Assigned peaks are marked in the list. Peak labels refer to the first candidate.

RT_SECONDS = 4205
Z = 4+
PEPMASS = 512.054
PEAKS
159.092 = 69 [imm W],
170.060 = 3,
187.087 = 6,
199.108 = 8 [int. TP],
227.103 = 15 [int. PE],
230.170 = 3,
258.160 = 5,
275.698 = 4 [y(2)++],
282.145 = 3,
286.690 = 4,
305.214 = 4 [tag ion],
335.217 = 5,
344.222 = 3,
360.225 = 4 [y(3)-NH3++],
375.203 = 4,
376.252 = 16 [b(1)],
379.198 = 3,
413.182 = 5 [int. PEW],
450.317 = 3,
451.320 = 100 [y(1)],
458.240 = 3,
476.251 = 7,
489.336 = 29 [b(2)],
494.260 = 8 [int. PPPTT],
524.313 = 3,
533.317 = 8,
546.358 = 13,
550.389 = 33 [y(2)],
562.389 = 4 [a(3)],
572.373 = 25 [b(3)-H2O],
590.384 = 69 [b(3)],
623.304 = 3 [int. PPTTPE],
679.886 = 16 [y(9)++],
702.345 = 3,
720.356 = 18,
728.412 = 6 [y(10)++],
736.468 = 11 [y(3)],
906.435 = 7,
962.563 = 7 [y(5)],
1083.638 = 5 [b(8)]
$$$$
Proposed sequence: (+304.21)-ALTPPPTTPEWVK(+304.21) (prob. 0.99)
Modified residues: a TMTpro tag on the N-terminus and a TMTpro tag on K13 | Monoisotopic mass: 2044.1854 Da | Intensity explained: 81% | Cleavages seen: 8 of 12 | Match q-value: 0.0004 | Residues whose order the peaks leave open: P5-T8, P9-E10

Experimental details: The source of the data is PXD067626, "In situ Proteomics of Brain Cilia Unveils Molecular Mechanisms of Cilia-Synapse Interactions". Derived from Mus musculus. Experimental condition: extract: streptavidin-enriched biotinylated proteins; fraction: fraction 8. Proteins were subjected to digestion with trypsin. Which fragmentation method? HCD.